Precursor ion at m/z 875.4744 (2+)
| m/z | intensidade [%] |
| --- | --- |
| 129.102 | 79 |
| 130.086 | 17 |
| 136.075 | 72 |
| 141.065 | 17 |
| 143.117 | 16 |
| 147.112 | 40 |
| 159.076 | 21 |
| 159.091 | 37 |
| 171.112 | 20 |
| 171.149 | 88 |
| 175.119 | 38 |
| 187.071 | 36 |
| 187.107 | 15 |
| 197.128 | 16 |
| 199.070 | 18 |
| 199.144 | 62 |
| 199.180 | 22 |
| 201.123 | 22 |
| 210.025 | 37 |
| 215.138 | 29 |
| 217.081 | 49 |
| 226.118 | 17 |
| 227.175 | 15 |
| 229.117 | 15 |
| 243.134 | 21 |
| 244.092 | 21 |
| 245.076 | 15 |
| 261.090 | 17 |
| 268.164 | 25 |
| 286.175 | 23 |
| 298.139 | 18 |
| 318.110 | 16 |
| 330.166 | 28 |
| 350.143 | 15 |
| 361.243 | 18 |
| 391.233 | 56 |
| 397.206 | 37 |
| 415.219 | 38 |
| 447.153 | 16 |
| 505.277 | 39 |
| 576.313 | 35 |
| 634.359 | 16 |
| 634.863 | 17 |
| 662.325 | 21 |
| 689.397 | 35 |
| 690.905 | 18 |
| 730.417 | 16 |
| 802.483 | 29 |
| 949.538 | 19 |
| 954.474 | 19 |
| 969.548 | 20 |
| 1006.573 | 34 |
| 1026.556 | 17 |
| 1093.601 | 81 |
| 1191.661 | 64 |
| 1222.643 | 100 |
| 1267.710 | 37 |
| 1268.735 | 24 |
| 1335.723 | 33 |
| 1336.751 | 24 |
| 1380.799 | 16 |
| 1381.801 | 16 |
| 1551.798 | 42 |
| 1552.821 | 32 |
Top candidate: VVSEIESGFLLANPFK
Reliability: 99%
Competing matches: none in contention
Molecular formula: C82H128N18O24
Calculated monoisotopic mass: 1748.9349 Da
Protein match: Sodium channel protein type 7 subunit alpha (SCN7A, Q01118)
Position in protein: 1595-1610
Organism: Homo sapiens
Fragment ions: 129.102: y1-H2O, 130.086: y1-NH3, 147.112: y1, 171.149: a2, 187.107: internal VS, 199.070: internal SE-H2O, 199.144: b2, 199.180: internal LL-CO, 215.138: internal EI-CO, 217.081: internal SE, 227.175: internal LL, 243.134: internal EI, 268.164: b3-H2O, 286.175: b3, 330.166: internal SEI, 391.233: y3, 397.206: b4-H2O, 415.219: b4, 505.277: y4, 576.313: y5, 689.397: y6, 802.483: y7, 949.538: y8, 1006.573: y9, 1093.601: y10, 1222.643: y11, 1335.723: y12, 1551.798: y14

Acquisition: The sample analysed here came from Homo sapiens. Experimental condition: material: lung tissue; clinical group: lung adenocarcinoma tumor; method: nanoLC-MS/MS, Q Exactive Plus, data-dependent, label-free. Protein cleavage by trypsin. Spectra were acquired by HCD fragmentation.